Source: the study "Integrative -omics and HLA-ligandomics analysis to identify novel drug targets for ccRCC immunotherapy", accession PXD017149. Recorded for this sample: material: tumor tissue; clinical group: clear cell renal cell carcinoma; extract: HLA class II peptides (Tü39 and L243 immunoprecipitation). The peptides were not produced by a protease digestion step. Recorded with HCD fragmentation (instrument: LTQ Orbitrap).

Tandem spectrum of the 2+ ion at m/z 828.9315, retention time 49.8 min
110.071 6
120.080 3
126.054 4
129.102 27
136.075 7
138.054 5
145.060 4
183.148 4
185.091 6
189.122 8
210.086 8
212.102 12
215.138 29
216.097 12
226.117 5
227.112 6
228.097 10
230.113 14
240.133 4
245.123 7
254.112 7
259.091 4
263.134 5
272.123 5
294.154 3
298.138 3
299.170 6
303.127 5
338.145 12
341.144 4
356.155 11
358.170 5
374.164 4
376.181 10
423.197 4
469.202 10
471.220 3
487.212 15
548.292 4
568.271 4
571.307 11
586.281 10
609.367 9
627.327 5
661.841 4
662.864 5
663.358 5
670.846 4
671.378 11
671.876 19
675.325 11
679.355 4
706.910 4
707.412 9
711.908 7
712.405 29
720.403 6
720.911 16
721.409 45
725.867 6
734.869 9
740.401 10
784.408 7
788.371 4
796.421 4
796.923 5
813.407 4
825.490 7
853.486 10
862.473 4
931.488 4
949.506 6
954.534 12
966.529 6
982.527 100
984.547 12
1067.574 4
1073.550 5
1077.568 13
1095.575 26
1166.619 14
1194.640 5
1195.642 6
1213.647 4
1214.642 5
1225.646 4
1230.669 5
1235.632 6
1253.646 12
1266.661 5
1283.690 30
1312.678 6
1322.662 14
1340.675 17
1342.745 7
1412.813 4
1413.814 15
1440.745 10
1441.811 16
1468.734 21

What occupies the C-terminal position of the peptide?
The residue is alanine (A).

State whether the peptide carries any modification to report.
Nope.

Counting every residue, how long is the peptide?
It has 16 residues.

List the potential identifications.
{"GSTQPIRIEPSSSQVA": "almost certain"}

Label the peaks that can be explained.
b9 (982.527), y12 (1283.690), a7 (712.405), b14 (1468.734), b13 (1340.675), PSSSQ internal (487.212), b13-H2O (1322.662), b11 (1166.619), a9 (954.534), b12 (1253.646), y7 (675.325), b4-H2O (356.155), b8 (853.486), a14 (1440.745), b3-H2O (228.097), b7 (740.401), PSSSQV internal (586.281), PIRIE internal (609.367), b14++ (734.869), y2 (189.122), PSS-H2O internal (254.112), a8 (825.490), b15++ (784.408), b12-H2O (1235.632), y3-H2O (299.170), a13 (1312.678), b14-H2O++ (725.867), SSQ internal (303.127), b12++ (627.327), PSS internal (272.123), y12-NH3 (1266.661), y10 (1073.550), b4 (374.164), b13-H2O++ (661.841), b2 (145.060), b13++ (670.846), a12 (1225.646), b5 (471.220)

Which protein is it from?
Basement membrane-specific heparan sulfate proteoglycan core protein (HSPG2, P98160), residues 2338 to 2353.

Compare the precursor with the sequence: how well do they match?
A theoretical m/z of 828.9312 puts the error at +0.4 ppm.

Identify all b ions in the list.
b2, b4, b5, b7, b8, b9, b11, b12, b13, b14 and b15.